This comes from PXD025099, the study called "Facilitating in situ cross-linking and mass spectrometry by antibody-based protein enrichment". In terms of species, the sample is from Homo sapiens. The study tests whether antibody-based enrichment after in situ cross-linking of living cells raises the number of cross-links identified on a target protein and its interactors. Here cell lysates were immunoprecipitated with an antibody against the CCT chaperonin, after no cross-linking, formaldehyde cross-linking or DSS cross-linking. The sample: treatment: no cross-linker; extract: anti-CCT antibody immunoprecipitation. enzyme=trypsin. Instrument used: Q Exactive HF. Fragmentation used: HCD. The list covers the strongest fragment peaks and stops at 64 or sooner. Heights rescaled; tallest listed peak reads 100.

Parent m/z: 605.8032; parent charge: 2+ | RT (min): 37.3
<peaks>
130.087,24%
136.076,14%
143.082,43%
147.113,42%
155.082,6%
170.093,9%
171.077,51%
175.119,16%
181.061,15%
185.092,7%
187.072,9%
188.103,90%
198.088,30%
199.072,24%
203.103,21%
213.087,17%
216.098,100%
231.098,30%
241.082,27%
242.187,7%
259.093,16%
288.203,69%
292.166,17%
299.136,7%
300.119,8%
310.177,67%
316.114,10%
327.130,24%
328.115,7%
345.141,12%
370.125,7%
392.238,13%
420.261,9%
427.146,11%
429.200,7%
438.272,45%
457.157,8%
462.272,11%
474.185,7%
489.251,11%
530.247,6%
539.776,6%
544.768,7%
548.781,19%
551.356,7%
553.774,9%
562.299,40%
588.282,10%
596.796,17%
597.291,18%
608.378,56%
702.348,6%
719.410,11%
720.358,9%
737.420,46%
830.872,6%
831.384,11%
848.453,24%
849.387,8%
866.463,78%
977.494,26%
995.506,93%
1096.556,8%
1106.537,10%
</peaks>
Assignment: NTEEEGLKYK
Estimated probability: 99%
PTMs: none; Monoisotopic mass: 1209.5877 Da; Bonds covered: 9 of 9; From protein: Bcl-2-associated transcription factor 1 (BCLAF1, Q9NYF8); Observed mass: 1209.592 Da; Order not fixed by the main ion series: none
Annotation: 147.11: y1+, 310.18: y2+, 438.27: y3+, 551.36: y4+, 608.38: y5+, 737.42: y6+, 866.46: y7+, 995.51: y8+, 1096.56: y9+, 548.78: y9++, 216.10: b2+, 345.14: b3+, 474.19: b4+, 130.09: y1-NH3+, 292.17: y2-H2O+, 420.26: y3-H2O+, 719.41: y6-H2O+, 848.45: y7-H2O+, 977.49: y8-H2O+, 489.25: y8-H2O++, 539.78: y9-H2O++, 198.09: b2-H2O+, 199.07: b2-NH3+, 327.13: b3-H2O+, 328.12: b3-NH3+, 457.16: b4-NH3+, 188.10: a2+, 596.80: precursor-H2O++, 597.29: precursor-NH3++, 187.07: int EG, 203.10: int TE-CO, 213.09: int TE-H2O, 231.10: int TE, 241.08: int EE-H2O, 242.19: int LK, 259.09: int EE, 316.11: int EEG, 429.20: int EEGL, 462.27: int GLKY, 136.08: Y immonium